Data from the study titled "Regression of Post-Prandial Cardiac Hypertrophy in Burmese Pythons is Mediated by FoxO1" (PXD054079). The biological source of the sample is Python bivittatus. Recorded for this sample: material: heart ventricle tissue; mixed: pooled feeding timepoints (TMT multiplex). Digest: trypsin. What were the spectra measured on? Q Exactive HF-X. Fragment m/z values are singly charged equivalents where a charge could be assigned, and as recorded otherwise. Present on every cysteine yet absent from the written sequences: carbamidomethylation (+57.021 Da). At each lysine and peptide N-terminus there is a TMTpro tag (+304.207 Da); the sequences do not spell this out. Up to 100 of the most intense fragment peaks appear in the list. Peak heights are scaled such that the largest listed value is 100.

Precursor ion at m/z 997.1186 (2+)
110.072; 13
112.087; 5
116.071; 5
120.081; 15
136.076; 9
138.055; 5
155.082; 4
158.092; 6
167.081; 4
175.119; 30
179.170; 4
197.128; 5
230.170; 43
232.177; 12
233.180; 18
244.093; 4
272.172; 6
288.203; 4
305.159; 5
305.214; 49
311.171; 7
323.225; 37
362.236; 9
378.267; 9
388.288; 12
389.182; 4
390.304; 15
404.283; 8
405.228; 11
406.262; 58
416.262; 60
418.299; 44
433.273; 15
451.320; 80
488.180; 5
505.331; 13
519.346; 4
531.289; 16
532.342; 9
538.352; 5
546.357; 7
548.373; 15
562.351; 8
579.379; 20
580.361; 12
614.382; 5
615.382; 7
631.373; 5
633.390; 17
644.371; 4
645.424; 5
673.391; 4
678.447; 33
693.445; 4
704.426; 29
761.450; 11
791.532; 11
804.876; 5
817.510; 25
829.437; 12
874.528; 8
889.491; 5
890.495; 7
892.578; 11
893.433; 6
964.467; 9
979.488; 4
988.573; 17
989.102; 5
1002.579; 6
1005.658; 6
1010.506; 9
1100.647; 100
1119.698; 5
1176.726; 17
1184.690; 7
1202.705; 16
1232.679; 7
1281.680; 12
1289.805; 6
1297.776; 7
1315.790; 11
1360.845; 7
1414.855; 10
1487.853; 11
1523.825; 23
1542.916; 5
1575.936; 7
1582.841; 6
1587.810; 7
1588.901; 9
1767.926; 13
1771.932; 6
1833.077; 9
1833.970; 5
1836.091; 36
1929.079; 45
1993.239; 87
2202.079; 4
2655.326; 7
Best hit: LSQALGNLTIVQK (prob. 0.99)
Mods: only the fixed ones; Theoretical neutral mass: 1992.2229 Da; Precursor error: -0.1 ppm; Matched intensity: 39%; Bonds covered: 12 of 12; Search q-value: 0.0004; Precursor neutral mass: 1992.223 Da
Explained peaks:
305.214 → tag ion
390.304 → a_1
418.299 → b_1
451.320 → y_1
505.331 → b_2
562.351 → y_2-NH3
579.379 → y_2
615.382 → b_3-H2O
633.390 → b_3
678.447 → y_3
704.426 → b_4
791.532 → y_4
817.510 → b_5
874.528 → b_6
892.578 → y_5
988.573 → b_7
1005.658 → y_6
1119.698 → y_7
1176.726 → y_8
1184.690 → b_9-H2O
1202.705 → b_9
1289.805 → y_9
1297.776 → b_10-H2O
1315.790 → b_10
1360.845 → y_10
1414.855 → b_11
1542.916 → b_12
1575.936 → y_12
1993.239 → parent